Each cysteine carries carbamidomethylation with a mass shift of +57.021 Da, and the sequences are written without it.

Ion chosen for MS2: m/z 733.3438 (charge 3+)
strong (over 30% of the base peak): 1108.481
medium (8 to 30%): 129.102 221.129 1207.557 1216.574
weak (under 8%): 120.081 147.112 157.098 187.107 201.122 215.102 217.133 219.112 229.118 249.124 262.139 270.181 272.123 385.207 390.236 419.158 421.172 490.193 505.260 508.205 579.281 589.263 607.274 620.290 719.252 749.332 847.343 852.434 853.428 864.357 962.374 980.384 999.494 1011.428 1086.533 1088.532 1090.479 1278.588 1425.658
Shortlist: {"GVLDVSN[Deamidated]SFAVPFDEDDKDK": "90%"}
PTMs: deamidation on N7; Precursor mass error: +1.5 ppm; Intensity explained: 76%; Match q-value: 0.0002; Observed mass: 2197.010 Da; Stretches of unproven order: G1-V2, V5-S8
Interpreted peaks: 120.081 -> imm F, 129.102 -> a2, 147.112 -> y1, 157.098 -> b2, 187.107 -> y3-NH3++, 201.122 -> int. LD-CO, 215.102 -> int. DV, 219.112 -> int. FA, 229.118 -> int. LD, 262.139 -> y2, 270.181 -> b3, 385.207 -> b4, 390.236 -> y3, 421.172 -> int. N[Deamidated]SFA, 505.260 -> y4, 620.290 -> y5, 719.252 -> int. PFDEDD, 749.332 -> y6, 847.343 -> y7-NH3, 864.357 -> y7, 1011.428 -> y8, 1090.479 -> y9-H2O, 1108.481 -> y9, 1207.557 -> y10, 1278.588 -> y11, 1425.658 -> y12

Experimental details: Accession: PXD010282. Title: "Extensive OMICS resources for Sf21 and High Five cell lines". Species listed for the study: Spodoptera frugiperda and Trichoplusia ni. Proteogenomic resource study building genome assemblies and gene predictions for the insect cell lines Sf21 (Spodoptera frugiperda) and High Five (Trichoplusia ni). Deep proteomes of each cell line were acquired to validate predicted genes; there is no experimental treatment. The sample: strain: High Five; material: cells; extract: tryptic peptides, high pH reversed-phase prefractionated; method: MaxQuant Andromeda peak list, HCD FTMS. Enzyme: trypsin. Note that fragments of known charge are reported as if singly charged.